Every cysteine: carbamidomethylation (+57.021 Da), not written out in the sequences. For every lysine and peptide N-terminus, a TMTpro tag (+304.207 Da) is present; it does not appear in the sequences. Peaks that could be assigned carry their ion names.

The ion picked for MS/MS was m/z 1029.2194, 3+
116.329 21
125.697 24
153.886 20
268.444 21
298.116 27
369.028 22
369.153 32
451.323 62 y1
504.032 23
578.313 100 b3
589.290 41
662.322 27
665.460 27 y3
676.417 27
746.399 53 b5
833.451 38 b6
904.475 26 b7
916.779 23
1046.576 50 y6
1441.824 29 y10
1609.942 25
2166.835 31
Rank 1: GDTPASAGDTLSVPAPAVQHEDTIK
ID confidence: very likely, 90%
Modifications: only the fixed ones | Calculated monoisotopic mass: 3084.6225 Da | Precursor mass error: +4.5 ppm | Explained intensity: 51% | Backbone bonds with an ion: 8 of 24 | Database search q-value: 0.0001 | Source protein: MICOS complex subunit MIC60 (Immt, E9PVS5) | Taxon: Mus musculus

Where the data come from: In terms of species, the sample is from Mus musculus. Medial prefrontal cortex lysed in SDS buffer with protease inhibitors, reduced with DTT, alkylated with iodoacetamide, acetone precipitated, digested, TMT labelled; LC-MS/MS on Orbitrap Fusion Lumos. The sample: material: medial prefrontal cortex. Proteolysis: trypsin. Tandem mass spectra were obtained on Orbitrap Fusion Lumos.